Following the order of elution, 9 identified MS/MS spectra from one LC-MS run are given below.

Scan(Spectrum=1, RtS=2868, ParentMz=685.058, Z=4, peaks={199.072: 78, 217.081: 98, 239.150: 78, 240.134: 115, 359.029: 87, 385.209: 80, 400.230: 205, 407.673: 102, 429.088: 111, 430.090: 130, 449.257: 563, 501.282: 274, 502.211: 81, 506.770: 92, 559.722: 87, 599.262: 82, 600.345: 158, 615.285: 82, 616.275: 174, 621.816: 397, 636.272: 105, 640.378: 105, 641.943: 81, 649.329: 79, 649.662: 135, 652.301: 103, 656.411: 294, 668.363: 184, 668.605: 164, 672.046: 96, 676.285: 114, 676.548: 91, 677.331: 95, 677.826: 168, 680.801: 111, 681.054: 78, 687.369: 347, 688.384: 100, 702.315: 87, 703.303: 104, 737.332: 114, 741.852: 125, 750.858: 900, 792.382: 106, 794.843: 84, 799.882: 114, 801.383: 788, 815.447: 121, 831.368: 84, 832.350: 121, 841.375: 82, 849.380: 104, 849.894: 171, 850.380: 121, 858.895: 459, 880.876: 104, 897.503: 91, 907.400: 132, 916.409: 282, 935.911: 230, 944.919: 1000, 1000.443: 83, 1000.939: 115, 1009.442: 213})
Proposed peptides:
#1 QKFNDSEGDDTEETEDYRQFRK (confidence 0.90)
Theoretical neutral mass: 2736.1899 Da
Share of listed intensity explained: 66%
Neutral mass: 2736.203 Da
Fragment ions: 897.503 -> y6, 449.257 -> y6^2+, 506.770 -> y7^2+, 621.816 -> y9^2+, 750.858 -> y11^2+, 801.383 -> y12^2+, 858.895 -> y13^2+, 916.409 -> y14^2+, 944.919 -> y15^2+, 1009.442 -> y16^2+, 849.380 -> b7, 677.331 -> y10-H2O^2+, 677.826 -> y10-NH3^2+, 741.852 -> y11-H2O^2+, 792.382 -> y12-H2O^2+, 849.894 -> y13-H2O^2+, 850.380 -> y13-NH3^2+, 907.400 -> y14-H2O^2+, 935.911 -> y15-H2O^2+, 1000.443 -> y16-H2O^2+, 239.150 -> b2-H2O, 240.134 -> b2-NH3, 615.285 -> b5-H2O, 616.275 -> b5-NH3, 703.303 -> b6-NH3, 831.368 -> b7-H2O, 832.350 -> b7-NH3, 502.211 -> b9-H2O^2+, 559.722 -> b10-H2O^2+, 680.801 -> parent-NH3^4+, 199.072 -> internal SE-H2O, 217.081 -> internal SE, 681.054 -> parent-NH3^4+ isotope, 1000.939 -> y16-H2O^2+ isotope

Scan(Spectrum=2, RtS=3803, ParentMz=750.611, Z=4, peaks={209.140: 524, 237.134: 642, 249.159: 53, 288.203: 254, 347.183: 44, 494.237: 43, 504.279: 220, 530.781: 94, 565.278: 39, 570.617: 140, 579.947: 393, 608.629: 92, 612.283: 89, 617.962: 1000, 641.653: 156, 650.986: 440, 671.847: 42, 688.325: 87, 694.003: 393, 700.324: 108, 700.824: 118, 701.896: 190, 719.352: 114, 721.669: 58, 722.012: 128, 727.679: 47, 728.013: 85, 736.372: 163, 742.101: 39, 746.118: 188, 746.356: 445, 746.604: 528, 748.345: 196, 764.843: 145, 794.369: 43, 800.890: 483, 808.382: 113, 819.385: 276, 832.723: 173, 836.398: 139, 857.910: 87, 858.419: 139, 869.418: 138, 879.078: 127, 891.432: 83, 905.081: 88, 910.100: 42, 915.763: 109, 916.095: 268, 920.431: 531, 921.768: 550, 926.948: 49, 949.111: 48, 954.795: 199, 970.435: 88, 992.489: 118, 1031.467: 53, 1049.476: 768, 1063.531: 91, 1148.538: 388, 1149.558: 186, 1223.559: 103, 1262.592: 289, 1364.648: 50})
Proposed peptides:
#1 HVQEAPRLEPANEEHNVETAEDSEIR (confidence 0.99)
Theoretical neutral mass: 2998.4017 Da
Share of listed intensity explained: 78%
Neutral mass: 2998.415 Da
Fragment ions: 288.203 -> y2, 504.279 -> y4, 748.345 -> y6, 819.385 -> y7, 920.431 -> y8, 1049.476 -> y9, 1148.538 -> y10, 1262.592 -> y11, 700.324 -> y12^2+, 764.843 -> y13^2+, 970.435 -> y17^2+, 728.013 -> y19^3+, 879.078 -> y23^3+, 921.768 -> y24^3+, 954.795 -> y25^3+, 237.134 -> b2, 494.237 -> b4, 565.278 -> b5, 530.781 -> b9^2+, 671.847 -> b12^2+, 736.372 -> b13^2+, 800.890 -> b14^2+, 869.418 -> b15^2+, 579.947 -> b15^3+, 617.962 -> b16^3+, 650.986 -> b17^3+, 694.003 -> b18^3+, 727.679 -> b19^3+, 794.369 -> b21^3+, 832.723 -> b22^3+, 1031.467 -> y9-H2O, 347.183 -> b3-H2O, 209.140 -> a2, 746.118 -> parent-H2O^4+, 746.356 -> parent-NH3^4+, 700.824 -> y12^2+ isotope, 746.604 -> parent-NH3^4+ isotope

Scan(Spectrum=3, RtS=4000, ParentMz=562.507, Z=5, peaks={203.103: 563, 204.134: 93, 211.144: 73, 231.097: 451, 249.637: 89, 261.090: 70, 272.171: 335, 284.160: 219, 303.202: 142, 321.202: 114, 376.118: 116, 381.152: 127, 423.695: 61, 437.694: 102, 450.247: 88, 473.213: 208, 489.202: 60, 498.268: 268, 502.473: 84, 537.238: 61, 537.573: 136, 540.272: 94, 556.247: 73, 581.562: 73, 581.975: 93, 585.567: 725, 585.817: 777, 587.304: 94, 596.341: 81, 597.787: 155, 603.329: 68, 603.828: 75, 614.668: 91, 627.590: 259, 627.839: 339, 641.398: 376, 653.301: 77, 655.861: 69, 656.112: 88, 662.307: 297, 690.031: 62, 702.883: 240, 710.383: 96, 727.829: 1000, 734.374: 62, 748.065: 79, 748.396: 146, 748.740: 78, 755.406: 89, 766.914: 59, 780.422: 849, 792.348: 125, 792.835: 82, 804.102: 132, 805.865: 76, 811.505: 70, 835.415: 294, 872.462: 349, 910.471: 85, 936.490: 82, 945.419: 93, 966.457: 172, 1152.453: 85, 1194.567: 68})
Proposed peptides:
#1 TSIPAPLEKQPNQPLRPADKEPEPR (confidence 0.90)
Theoretical neutral mass: 2807.4930 Da
Share of listed intensity explained: 27%
Neutral mass: 2807.499 Da
Fragment ions: 272.171 -> y2, 498.268 -> y4, 249.637 -> y4^2+, 755.406 -> y6, 766.914 -> y13^2+, 872.462 -> y15^2+, 581.975 -> y15^3+, 936.490 -> y16^2+, 710.383 -> y18^3+, 748.065 -> y19^3+, 780.422 -> y20^3+, 804.102 -> y21^3+, 702.883 -> b13^2+, 284.160 -> b3-H2O, 596.341 -> internal PLEKQ, 748.396 -> y19^3+ isotope

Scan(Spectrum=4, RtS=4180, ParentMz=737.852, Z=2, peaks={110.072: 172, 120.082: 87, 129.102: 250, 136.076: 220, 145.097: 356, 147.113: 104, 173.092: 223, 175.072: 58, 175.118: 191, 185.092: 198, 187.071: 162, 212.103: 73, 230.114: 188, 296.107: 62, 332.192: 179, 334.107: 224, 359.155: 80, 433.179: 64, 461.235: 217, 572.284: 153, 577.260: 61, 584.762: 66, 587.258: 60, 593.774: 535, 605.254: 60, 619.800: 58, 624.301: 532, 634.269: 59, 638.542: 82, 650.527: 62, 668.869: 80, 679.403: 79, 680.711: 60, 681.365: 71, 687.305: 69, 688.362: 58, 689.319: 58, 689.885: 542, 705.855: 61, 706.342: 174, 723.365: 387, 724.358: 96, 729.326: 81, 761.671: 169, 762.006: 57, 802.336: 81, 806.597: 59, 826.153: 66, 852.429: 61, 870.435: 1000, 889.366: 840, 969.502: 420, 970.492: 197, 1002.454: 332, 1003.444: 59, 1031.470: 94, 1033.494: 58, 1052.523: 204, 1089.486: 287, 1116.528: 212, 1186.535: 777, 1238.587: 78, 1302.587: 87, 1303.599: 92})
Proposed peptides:
#1 TAGEM[Oxidation]VFVYENAK (confidence 0.99)
Theoretical neutral mass: 1473.6810 Da
Share of listed intensity explained: 45%
Neutral mass: 1473.689 Da
Fragment ions: 147.113 -> y1, 332.192 -> y3, 461.235 -> y4, 624.301 -> y5, 723.365 -> y6, 870.435 -> y7, 969.502 -> y8, 1116.528 -> y9, 173.092 -> b2, 230.114 -> b3, 359.155 -> b4, 605.254 -> b6, 129.102 -> y1-H2O, 706.342 -> y6-NH3, 852.429 -> y7-H2O, 212.103 -> b3-H2O, 145.097 -> a2, 577.260 -> a6, 729.326 -> parent-NH3^2+, 187.071 -> internal GE, 334.107 -> internal GEM[Oxidation], 120.082 -> imm(F), 136.076 -> imm(Y)

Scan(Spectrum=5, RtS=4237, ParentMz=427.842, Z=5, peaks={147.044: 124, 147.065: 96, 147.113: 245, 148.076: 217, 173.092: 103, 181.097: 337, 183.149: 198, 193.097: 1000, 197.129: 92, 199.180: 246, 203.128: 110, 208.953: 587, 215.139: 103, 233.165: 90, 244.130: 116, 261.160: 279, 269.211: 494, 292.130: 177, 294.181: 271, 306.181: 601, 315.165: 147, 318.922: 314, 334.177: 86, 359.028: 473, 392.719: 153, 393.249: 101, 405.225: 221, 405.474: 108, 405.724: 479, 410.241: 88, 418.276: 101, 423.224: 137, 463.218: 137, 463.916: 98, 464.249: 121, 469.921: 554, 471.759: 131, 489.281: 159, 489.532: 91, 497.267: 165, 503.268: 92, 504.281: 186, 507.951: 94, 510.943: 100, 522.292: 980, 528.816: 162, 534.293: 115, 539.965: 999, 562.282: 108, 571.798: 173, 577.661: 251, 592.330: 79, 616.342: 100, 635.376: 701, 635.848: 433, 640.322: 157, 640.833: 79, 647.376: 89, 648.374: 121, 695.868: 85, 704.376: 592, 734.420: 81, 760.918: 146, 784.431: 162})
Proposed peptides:
#1 YQILPLHSQIPREEQRK (confidence 0.99)
Theoretical neutral mass: 2134.1647 Da
Share of listed intensity explained: 24%
Neutral mass: 2134.174 Da
Fragment ions: 147.113 -> y1, 471.759 -> y7^2+, 592.330 -> y9^2+, 635.848 -> y10^2+, 704.376 -> y11^2+, 469.921 -> y11^3+, 760.918 -> y12^2+, 539.965 -> y13^3+, 577.661 -> y14^3+, 292.130 -> b2, 695.868 -> y11-NH3^2+

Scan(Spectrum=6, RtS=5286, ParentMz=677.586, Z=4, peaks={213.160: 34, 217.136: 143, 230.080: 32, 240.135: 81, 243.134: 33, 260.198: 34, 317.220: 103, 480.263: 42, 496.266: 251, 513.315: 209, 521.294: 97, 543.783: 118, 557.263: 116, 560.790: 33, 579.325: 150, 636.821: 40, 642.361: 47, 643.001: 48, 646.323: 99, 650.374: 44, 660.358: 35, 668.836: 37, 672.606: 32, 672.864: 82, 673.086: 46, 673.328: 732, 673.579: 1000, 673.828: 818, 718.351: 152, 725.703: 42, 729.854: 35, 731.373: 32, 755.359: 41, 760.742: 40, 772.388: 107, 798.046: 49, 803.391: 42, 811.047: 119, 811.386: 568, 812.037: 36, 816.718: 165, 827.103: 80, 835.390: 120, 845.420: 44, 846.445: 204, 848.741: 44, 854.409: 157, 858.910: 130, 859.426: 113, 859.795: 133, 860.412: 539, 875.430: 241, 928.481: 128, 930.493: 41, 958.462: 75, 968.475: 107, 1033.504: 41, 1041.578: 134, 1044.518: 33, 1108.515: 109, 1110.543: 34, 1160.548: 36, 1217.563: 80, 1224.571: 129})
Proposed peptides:
#1 KEEEQKWKWWEEERYPEGIK (confidence 0.99)
Theoretical neutral mass: 2706.3078 Da
Share of listed intensity explained: 66%
Neutral mass: 2706.315 Da
Fragment ions: 260.198 -> y2, 317.220 -> y3, 496.266 -> y8^2+, 560.790 -> y9^2+, 718.351 -> y11^2+, 811.386 -> y12^2+, 875.430 -> y13^2+, 968.475 -> y14^2+, 731.373 -> y16^3+, 860.412 -> y19^3+, 772.388 -> b6, 958.462 -> b7, 543.783 -> b8^2+, 636.821 -> b9^2+, 729.854 -> b10^2+, 858.910 -> b12^2+, 1224.571 -> b18^2+, 816.718 -> b18^3+, 854.409 -> b19^3+, 240.135 -> b2-H2O, 755.359 -> b6-NH3, 673.086 -> parent-H2O^4+, 673.328 -> parent-NH3^4+, 673.579 -> parent-NH3^4+ isotope, 673.828 -> parent-NH3^4+ 2nd isotope

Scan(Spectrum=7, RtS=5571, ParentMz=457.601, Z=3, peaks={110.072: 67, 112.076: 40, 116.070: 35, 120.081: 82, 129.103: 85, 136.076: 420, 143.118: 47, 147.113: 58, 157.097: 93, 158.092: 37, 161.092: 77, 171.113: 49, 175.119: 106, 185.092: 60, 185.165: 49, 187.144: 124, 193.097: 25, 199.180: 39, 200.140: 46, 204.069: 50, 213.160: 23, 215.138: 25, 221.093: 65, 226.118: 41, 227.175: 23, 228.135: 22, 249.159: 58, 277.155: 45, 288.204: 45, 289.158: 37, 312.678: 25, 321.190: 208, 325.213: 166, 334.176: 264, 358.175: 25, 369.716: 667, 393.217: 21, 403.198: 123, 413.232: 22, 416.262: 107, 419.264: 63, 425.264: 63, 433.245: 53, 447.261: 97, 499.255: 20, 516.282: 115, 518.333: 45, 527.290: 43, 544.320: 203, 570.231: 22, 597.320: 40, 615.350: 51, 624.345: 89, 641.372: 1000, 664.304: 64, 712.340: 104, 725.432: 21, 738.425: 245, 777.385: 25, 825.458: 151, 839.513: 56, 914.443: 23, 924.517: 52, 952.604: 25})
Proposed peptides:
#1 LGYLVSPPQQIR (confidence 0.99)
Theoretical neutral mass: 1369.7718 Da
Share of listed intensity explained: 72%
Neutral mass: 1369.781 Da
Fragment ions: 175.119 -> y1, 288.204 -> y2, 416.262 -> y3, 544.320 -> y4, 641.372 -> y5, 321.190 -> y5^2+, 738.425 -> y6, 369.716 -> y6^2+, 825.458 -> y7, 413.232 -> y7^2+, 924.517 -> y8, 171.113 -> b2, 334.176 -> b3, 447.261 -> b4, 158.092 -> y1-NH3, 527.290 -> y4-NH3, 624.345 -> y5-NH3, 312.678 -> y5-NH3^2+, 615.350 -> b6-H2O, 143.118 -> a2, 419.264 -> a4, 157.097 -> internal SP-CO, 185.092 -> internal SP, 185.165 -> internal LV-CO, 193.097 -> internal GY-CO, 213.160 -> internal LV, 221.093 -> internal GY, 226.118 -> internal PQ, 249.159 -> internal YL-CO, 277.155 -> internal YL, 433.245 -> internal GYLV, 136.076 -> imm(Y)

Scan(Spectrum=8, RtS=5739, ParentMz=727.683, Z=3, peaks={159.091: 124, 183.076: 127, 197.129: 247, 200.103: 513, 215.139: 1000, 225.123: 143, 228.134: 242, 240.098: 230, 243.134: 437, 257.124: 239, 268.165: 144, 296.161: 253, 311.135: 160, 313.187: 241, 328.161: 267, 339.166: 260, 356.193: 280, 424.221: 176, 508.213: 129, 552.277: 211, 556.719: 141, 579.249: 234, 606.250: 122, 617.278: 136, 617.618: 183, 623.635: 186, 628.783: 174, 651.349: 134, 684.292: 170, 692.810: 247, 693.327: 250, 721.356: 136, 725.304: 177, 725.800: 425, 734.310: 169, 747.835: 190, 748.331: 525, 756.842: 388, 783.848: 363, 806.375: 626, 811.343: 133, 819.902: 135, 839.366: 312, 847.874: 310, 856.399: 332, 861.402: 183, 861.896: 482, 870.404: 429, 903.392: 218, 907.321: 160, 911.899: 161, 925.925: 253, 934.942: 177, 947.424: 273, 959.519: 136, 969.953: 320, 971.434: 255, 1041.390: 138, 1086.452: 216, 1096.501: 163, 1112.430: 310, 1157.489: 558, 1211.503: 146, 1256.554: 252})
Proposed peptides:
#1 ELAQQVQQ[Deamidated]VAAEYC[Carbamidomethyl]RAC[Carbamidomethyl]R (confidence 0.85)
#2 ELAQQVQ[Deamidated]QVAAEYC[Carbamidomethyl]RAC[Carbamidomethyl]R (confidence 0.05)
Theoretical neutral mass: 2180.0103 Da
Share of listed intensity explained: 42%
Neutral mass: 2180.027 Da
Fragment ions (best match): 692.810 -> y11^2+, 756.842 -> y12^2+, 806.375 -> y13^2+, 870.404 -> y14^2+, 969.953 -> y16^2+, 243.134 -> b2, 684.292 -> y11-NH3^2+, 747.835 -> y12-H2O^2+, 748.331 -> y12-NH3^2+, 861.402 -> y14-H2O^2+, 861.896 -> y14-NH3^2+, 925.925 -> y15-NH3^2+, 225.123 -> b2-H2O, 296.161 -> b3-H2O, 424.221 -> b4-H2O, 552.277 -> b5-H2O, 651.349 -> b6-H2O, 215.139 -> a2, 313.187 -> internal LAQ, 328.161 -> internal AQQ, 356.193 -> internal QQV

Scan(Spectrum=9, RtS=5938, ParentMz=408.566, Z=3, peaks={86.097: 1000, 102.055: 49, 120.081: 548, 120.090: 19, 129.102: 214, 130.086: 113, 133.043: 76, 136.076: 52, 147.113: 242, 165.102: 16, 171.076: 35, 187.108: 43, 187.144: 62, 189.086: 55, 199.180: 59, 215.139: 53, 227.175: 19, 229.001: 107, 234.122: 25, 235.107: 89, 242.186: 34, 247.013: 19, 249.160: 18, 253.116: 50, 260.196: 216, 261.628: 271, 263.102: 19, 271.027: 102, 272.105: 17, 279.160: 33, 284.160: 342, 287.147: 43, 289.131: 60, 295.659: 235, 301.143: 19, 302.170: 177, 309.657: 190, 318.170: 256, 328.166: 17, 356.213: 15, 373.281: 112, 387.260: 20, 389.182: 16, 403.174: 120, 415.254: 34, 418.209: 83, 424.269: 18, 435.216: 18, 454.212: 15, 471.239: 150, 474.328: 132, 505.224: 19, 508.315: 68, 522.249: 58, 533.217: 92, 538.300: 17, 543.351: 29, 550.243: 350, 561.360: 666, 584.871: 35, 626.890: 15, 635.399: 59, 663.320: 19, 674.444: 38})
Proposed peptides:
#1 C[Carbamidomethyl]KNFLSTLIK (confidence 0.99)
Theoretical neutral mass: 1222.6744 Da
Share of listed intensity explained: 69%
Neutral mass: 1222.676 Da
Fragment ions: 147.113 -> y1, 260.196 -> y2, 373.281 -> y3, 187.144 -> y3^2+, 474.328 -> y4, 561.360 -> y5, 674.444 -> y6, 289.131 -> b2, 403.174 -> b3, 550.243 -> b4, 129.102 -> y1-H2O, 130.086 -> y1-NH3, 242.186 -> y2-H2O, 543.351 -> y5-H2O, 272.105 -> b2-NH3, 533.217 -> b4-NH3, 133.043 -> a1, 522.249 -> a4, 171.076 -> internal ST-H2O, 189.086 -> internal ST, 199.180 -> internal LI-CO, 215.139 -> internal TL, 227.175 -> internal LI, 284.160 -> internal LST-H2O, 302.170 -> internal LST, 415.254 -> internal LSTL, 86.097 -> imm(L/I), 120.081 -> imm(F)

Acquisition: Organism: Homo sapiens. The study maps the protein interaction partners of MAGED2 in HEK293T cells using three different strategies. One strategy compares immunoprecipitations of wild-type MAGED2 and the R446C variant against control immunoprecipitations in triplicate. Cleaved with trypsin. Fragmentation | HCD.